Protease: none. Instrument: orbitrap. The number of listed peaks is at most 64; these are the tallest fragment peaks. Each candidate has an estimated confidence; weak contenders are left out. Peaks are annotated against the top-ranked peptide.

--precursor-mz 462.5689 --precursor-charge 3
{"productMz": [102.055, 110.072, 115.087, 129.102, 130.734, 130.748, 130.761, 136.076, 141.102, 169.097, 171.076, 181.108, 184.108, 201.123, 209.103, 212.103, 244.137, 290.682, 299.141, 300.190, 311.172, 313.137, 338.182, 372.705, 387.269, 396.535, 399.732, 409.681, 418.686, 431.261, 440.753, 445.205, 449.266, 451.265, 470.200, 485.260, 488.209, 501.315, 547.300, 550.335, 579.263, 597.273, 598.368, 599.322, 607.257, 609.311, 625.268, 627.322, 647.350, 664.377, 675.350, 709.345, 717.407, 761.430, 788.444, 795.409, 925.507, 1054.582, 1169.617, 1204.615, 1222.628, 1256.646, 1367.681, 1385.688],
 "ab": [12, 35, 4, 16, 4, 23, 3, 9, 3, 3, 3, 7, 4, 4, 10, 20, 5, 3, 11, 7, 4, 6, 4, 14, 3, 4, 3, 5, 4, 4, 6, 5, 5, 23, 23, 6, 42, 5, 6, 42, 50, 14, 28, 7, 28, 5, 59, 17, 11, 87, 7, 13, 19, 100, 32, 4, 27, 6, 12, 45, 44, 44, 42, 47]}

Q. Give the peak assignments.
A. a1 at 102.055; imm(H) at 110.072; imm(Y) at 136.076; internal PN-CO at 184.108; internal PN at 212.103; internal PNV at 311.172; b5^2 at 313.137; y2 at 338.182; y6-NH3^2 at 372.705; b7-H2O^2 at 409.681; b7^2 at 418.686; y3 at 451.265; b4-H2O at 470.200; b4 at 488.209; y4 at 550.335; a5 at 597.273; b5-H2O at 607.257; b5 at 625.268; y5-NH3 at 647.350; y5 at 664.377; y6 at 761.430; y8 at 1054.582; y9 at 1169.617; b10 at 1204.615; y10 at 1256.646; precursor at 1385.688

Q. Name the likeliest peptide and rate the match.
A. ESDRHPNVLRY
How sure: 0.99

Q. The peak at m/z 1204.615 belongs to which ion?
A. m/z 1204.615 is labelled b10, which refers to the first 10 residues (ESDRHPNVLR), charge 1+.

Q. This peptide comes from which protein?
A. Serine/threonine-protein kinase/endoribonuclease IRE2 (ERN2, Q76MJ5), residues 567 to 577.

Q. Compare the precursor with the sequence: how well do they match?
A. The calculated m/z equals 462.5689; accordingly, the error equals +0.1 ppm.

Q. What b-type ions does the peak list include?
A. b4, b5, b7 and b10.